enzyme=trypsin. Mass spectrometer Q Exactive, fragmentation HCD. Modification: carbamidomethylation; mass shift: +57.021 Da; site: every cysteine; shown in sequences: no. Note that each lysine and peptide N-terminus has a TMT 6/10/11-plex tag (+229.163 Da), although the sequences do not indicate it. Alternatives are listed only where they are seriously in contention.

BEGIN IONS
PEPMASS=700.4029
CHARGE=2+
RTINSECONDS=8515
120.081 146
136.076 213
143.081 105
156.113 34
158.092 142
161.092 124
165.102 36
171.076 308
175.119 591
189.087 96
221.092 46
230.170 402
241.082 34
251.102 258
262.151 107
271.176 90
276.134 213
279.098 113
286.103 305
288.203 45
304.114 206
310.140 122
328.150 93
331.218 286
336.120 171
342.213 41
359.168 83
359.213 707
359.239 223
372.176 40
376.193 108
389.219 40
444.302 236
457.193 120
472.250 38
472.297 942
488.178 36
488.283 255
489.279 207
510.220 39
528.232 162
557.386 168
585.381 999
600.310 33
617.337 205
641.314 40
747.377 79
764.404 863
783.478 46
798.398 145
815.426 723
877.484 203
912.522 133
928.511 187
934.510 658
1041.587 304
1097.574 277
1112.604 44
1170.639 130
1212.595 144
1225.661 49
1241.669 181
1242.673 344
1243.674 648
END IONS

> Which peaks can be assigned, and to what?
175.119	y1 +R
288.203	y2 +L
359.239	y3 +A
488.283	y4 +E
815.426	y7 +PTE
928.511	y8 +I
359.213	b1 +E
472.297	b2 +L
585.381	b3 +I
783.478	b5 +PT
912.522	b6 +E
1112.604	b8 +EA
158.092	y1-NH3
271.176	y2-NH3
342.213	y3-NH3
798.398	y7-NH3
331.218	a1
444.302	a2
557.386	a3
310.140	internal PTE-H2O
328.150	internal PTE
457.193	internal PTEE
528.232	internal PTEEA
641.314	internal PTEEAL
230.170	intact tag

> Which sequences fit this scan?
ELIPTEEALR - 0.99

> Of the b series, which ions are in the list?
b1, b2, b3, b5, b6 and b8.

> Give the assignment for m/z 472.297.
m/z 472.297 is labelled b2, which refers to the first 2 residues (EL), charge 1+.

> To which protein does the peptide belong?
Plectin (PLEC, Q15149), residues 3926 to 3935.